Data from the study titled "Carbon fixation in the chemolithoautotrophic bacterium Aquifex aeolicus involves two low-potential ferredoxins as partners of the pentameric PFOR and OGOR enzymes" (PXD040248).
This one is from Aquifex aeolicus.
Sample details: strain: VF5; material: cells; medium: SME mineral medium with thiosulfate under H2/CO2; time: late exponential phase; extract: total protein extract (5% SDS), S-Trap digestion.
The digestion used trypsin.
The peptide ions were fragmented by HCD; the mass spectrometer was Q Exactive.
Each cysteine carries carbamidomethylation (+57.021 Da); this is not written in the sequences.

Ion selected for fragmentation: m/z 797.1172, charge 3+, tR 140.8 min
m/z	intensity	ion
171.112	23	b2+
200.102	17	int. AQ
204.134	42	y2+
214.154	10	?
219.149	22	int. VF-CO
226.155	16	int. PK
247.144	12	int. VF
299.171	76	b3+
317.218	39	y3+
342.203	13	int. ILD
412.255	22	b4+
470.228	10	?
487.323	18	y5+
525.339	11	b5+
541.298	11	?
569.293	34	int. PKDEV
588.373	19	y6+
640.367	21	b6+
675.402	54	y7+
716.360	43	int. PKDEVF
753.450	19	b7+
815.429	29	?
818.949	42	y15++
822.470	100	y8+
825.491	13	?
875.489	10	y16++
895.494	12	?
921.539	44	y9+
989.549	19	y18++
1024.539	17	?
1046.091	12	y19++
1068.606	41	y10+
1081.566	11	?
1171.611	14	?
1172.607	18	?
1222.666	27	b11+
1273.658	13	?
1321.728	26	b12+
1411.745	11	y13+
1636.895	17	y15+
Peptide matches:
1. VAQILDIPKDEVFVFSTGIIGK, 99%
Elemental formula: C112H181N25O32; Calculated monoisotopic mass: 2388.3304 Da; Error: -0.3 ppm; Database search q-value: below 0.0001; Organism: Aquifex aeolicus; Measured neutral mass: 2388.330 Da; Order not fixed by the main ion series: V1-A2, P8-K9, D10-E11, G18-I19, G21-K22